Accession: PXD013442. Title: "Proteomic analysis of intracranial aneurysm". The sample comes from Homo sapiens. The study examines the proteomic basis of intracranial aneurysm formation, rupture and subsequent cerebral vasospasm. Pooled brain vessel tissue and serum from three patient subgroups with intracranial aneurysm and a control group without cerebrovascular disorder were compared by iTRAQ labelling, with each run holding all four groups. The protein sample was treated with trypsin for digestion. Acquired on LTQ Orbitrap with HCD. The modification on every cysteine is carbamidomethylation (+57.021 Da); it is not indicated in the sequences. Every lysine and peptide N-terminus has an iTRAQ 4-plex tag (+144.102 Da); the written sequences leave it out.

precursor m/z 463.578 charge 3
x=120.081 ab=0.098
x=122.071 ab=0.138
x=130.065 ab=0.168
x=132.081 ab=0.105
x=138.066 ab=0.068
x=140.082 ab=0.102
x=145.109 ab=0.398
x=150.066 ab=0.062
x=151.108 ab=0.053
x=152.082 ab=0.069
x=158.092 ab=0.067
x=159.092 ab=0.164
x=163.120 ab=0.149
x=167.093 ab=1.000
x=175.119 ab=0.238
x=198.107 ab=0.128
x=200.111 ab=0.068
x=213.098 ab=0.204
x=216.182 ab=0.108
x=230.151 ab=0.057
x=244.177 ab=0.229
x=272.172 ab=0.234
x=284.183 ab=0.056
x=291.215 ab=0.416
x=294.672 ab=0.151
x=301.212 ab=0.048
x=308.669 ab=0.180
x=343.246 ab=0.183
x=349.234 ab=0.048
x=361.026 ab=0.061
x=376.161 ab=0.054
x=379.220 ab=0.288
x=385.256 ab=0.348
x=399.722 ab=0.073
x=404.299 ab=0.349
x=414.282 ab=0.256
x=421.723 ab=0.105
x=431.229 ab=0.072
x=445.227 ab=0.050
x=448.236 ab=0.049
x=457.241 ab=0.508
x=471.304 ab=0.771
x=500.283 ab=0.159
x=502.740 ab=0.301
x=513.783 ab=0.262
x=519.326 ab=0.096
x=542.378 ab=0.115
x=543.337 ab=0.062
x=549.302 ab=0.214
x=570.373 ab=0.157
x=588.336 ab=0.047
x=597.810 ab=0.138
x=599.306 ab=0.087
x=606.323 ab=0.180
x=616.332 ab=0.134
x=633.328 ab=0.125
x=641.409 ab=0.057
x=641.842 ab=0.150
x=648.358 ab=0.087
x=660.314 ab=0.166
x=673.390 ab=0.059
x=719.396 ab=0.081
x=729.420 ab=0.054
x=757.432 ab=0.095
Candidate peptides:
* RWELCDIPR (99%)
Monoisotopic mass: 1387.7152 Da; Intensity explained: 25%; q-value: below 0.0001; Source protein: Plasminogen (PLG, P00747); Measured neutral mass: 1387.712 Da; Stretches of unproven order: W2-E3
Peak annotations:
x=120.081 ab=0.098 ann=unknown
x=122.071 ab=0.138 ann=unknown
x=130.065 ab=0.168 ann=unknown
x=132.081 ab=0.105 ann=unknown
x=138.066 ab=0.068 ann=unknown
x=140.082 ab=0.102 ann=unknown
x=145.109 ab=0.398 ann=cleaved tag
x=150.066 ab=0.062 ann=unknown
x=151.108 ab=0.053 ann=b1++
x=152.082 ab=0.069 ann=unknown
x=158.092 ab=0.067 ann=y1-NH3
x=159.092 ab=0.164 ann=imm(W)
x=163.120 ab=0.149 ann=unknown
x=167.093 ab=1.000 ann=unknown
x=175.119 ab=0.238 ann=y1
x=198.107 ab=0.128 ann=unknown
x=200.111 ab=0.068 ann=unknown
x=213.098 ab=0.204 ann=unknown
x=216.182 ab=0.108 ann=unknown
x=230.151 ab=0.057 ann=unknown
x=244.177 ab=0.229 ann=unknown
x=272.172 ab=0.234 ann=y2
x=284.183 ab=0.056 ann=unknown
x=291.215 ab=0.416 ann=unknown
x=294.672 ab=0.151 ann=unknown
x=301.212 ab=0.048 ann=b1
x=308.669 ab=0.180 ann=b3++
x=343.246 ab=0.183 ann=unknown
x=349.234 ab=0.048 ann=unknown
x=361.026 ab=0.061 ann=unknown
x=376.161 ab=0.054 ann=unknown
x=379.220 ab=0.288 ann=unknown
x=385.256 ab=0.348 ann=y3
x=399.722 ab=0.073 ann=unknown
x=404.299 ab=0.349 ann=unknown
x=414.282 ab=0.256 ann=unknown
x=421.723 ab=0.105 ann=unknown
x=431.229 ab=0.072 ann=unknown
x=445.227 ab=0.050 ann=b5++
x=448.236 ab=0.049 ann=unknown
x=457.241 ab=0.508 ann=unknown
x=471.304 ab=0.771 ann=unknown
x=500.283 ab=0.159 ann=y4
x=502.740 ab=0.301 ann=b6++
x=513.783 ab=0.262 ann=unknown
x=519.326 ab=0.096 ann=unknown
x=542.378 ab=0.115 ann=unknown
x=543.337 ab=0.062 ann=unknown
x=549.302 ab=0.214 ann=unknown
x=570.373 ab=0.157 ann=unknown
x=588.336 ab=0.047 ann=a3
x=597.810 ab=0.138 ann=unknown
x=599.306 ab=0.087 ann=b3-NH3
x=606.323 ab=0.180 ann=unknown
x=616.332 ab=0.134 ann=b3
x=633.328 ab=0.125 ann=unknown
x=641.409 ab=0.057 ann=unknown
x=641.842 ab=0.150 ann=unknown
x=648.358 ab=0.087 ann=unknown
x=660.314 ab=0.166 ann=y5
x=673.390 ab=0.059 ann=unknown
x=719.396 ab=0.081 ann=unknown
x=729.420 ab=0.054 ann=b4
x=757.432 ab=0.095 ann=unknown